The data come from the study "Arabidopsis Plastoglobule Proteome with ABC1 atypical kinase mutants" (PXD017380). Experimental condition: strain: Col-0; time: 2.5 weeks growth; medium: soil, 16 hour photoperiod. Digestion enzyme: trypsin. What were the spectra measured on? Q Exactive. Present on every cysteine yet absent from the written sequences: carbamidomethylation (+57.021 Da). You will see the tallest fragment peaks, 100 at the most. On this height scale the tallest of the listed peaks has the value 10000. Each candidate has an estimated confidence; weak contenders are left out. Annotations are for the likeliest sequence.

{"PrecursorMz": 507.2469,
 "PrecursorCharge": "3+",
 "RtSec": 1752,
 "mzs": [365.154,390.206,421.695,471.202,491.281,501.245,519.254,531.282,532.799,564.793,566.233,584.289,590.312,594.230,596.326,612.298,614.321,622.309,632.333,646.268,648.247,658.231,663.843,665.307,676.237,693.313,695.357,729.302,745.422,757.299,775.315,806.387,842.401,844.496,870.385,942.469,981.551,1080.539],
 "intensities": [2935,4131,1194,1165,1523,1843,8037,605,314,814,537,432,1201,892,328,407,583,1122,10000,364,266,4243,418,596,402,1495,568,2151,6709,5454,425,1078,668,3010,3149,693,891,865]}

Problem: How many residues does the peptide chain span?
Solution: 12 residues long.

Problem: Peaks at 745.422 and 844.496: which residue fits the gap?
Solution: Gap: 99.074 | Match: valine (V) | Residue mass: 99.068

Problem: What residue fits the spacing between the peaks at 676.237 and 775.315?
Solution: The gap comes to 99.078. The residue that fits is valine (V), residue mass 99.068.

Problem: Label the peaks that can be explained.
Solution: 390.206 is y3, 519.254 is y4, 632.333 is y5, 745.422 is y6, 844.496 is y7, 981.551 is y8, 491.281 is y8²⁺, 564.793 is y9²⁺, 622.309 is y10²⁺, 676.237 is b5, 775.315 is b6, 501.245 is b8²⁺, 614.321 is y5-H2O, 532.799 is y9-CH4SO²⁺, 590.312 is y10-CH4SO²⁺, 658.231 is b5-H2O, 757.299 is b6-H2O, 870.385 is b7-H2O, 648.247 is a5

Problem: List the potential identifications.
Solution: EFDM(+15.99)HVIIETNR, probability 0.99

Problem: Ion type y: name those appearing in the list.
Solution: y3, y4, y5, y6, y7, y8, y9 and y10.

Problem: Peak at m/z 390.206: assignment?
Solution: m/z 390.206 is labelled y3, which refers to the last 3 residues (TNR), charge 1+.

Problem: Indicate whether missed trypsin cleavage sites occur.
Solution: There are none.

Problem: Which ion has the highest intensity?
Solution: It is y5 at m/z 632.333: the last 5 residues (IETNR), charge 1+.